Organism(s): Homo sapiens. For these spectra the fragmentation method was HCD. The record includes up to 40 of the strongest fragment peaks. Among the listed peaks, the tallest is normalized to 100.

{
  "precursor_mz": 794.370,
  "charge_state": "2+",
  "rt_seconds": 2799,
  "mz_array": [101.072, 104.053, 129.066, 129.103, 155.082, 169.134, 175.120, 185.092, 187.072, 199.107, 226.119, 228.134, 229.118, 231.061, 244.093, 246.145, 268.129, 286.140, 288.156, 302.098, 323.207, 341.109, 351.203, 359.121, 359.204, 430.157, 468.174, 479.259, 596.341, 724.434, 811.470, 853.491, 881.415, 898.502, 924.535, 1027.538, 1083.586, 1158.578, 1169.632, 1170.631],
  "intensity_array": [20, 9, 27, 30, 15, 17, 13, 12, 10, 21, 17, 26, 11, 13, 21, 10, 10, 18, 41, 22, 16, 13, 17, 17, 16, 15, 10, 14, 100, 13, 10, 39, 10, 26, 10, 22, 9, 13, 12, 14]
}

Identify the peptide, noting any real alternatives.
1) GADDAMESSKPGPVQV (99%)

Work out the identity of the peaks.
ion	m/z
a2	101.07
imm. M	104.05
b2	129.07
int. PG	155.08
int. AD	187.07
y2-H2O	228.13
y2-NH3	229.12
int. DD	231.06
b3	244.09
y2	246.15
int. ADD	302.10
b4-H2O	341.11
int. PGPV	351.20
b4	359.12
b5	430.16
int. PGPVQ	479.26
y6	596.34
y7	724.43
y8	811.47
y9	898.50
y10	1027.54
y11	1158.58

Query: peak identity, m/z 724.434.
That peak, m/z 724.434, is y7: the last 7 residues (KPGPVQV), charge 1+.